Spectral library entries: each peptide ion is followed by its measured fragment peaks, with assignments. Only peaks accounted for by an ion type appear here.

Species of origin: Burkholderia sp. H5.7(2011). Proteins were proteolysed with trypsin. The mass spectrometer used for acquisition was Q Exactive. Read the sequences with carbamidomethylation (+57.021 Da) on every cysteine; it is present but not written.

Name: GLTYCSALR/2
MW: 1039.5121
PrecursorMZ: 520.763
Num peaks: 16
74.0606 26 imm(T)
86.0967 80 imm(L/I)
136.0756 28 imm(Y)
143.1176 86 a2
171.1126 39 b2
175.1192 30 y1
237.1227 53 int. TY-CO
254.1493 18 b3-H2O
265.1181 8 int. TY
272.1611 14 b3
288.2018 6 y2
385.1812 4 y6++
446.2696 35 y4
606.3014 100 y5
769.3629 56 y6
870.4118 52 y7
Probability: 0.99

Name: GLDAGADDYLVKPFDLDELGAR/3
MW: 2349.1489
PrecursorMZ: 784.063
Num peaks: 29
171.1131 29 b2
175.1194 6 y1
187.0711 6 int. DA
228.1712 5 int. VK
244.0928 7 int. DAG
286.1401 37 b3
329.1820 6 a4
357.1768 4 b4
392.1815 5 int. DYL
394.1245 8 int. DDY
507.2084 6 int. DDYL
545.3032 12 y5
566.7838 7 y10++
630.8326 15 y11++
660.3254 5 y6
773.4183 13 y7
818.4445 11 y14++
875.9458 7 y15++
888.4382 8 y8
933.4661 12 y16++
968.9850 7 y17++
997.5013 21 y18++
1033.0162 14 y19++
1035.5105 6 y9
1090.5355 21 y20++
1132.5665 100 y10
1260.6604 32 y11
1359.7328 16 y12
1472.8036 5 y13
Probability: 0.99

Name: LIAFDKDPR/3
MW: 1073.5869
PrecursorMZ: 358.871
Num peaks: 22
84.0815 8 imm(K-NH3)
86.0971 88 imm(L/I)
112.0875 1 imm(R-NH3)
120.0813 17 imm(F)
157.1339 3 int. IA-CO
158.0928 2 y1-NH3
175.1193 19 y1
185.1289 4 int. IA
191.1181 10 int. AF-CO
199.1808 22 a2
219.1129 4 int. AF
227.1762 4 b2
244.1297 8 int. DK
254.1618 2 y2-H2O
255.1452 4 y2-NH3
263.1042 2 int. FD
272.1721 100 y2
334.1411 2 int. AFD
462.2357 2 int. AFDK
506.2249 7 int. FDKD
630.3212 5 y5
777.3895 3 y6
Probability: 0.90

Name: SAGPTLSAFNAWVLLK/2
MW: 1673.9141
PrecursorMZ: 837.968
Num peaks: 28
120.0811 16 imm(F)
127.0868 15 int. GP-CO
129.1026 17 y1-H2O
131.0817 12 a2
147.1129 23 y1
155.0819 14 int. GP
159.0763 12 b2
159.0920 13 imm(W)
171.1133 14 int. PT-CO
181.0974 19 int. PT-H2O
199.1079 16 int. PT
238.1186 31 int. GPT-H2O
256.1295 33 int. GPT
260.1975 21 y2
373.2806 32 y3
396.1865 23 b5-H2O
414.1974 6 b5
472.3511 23 y4
499.2853 12 a6
509.2743 26 b6-H2O
527.2843 6 b6
658.4255 20 y5
843.5183 24 y7
990.5879 33 y8
1061.6150 37 y9
1148.6494 100 y10
1261.7283 21 y11
1362.7574 12 y12
Probability: 0.99

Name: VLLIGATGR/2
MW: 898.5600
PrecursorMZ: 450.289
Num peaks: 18
72.0815 49 imm(V)
74.0607 5 imm(T)
86.0971 100 imm(L/I)
158.0924 4 y1-NH3
175.1194 10 y1
185.1652 71 a2
199.1808 25 int. LL-CO
213.1600 74 b2
227.1758 11 int. LL
232.1401 3 y2
316.1622 3 y3-NH3
326.2442 16 b3
333.1886 3 y3
404.2258 5 y4
461.2470 61 y5
557.3017 3 y6-NH3
574.3320 32 y6
687.4158 20 y7
Probability: 0.99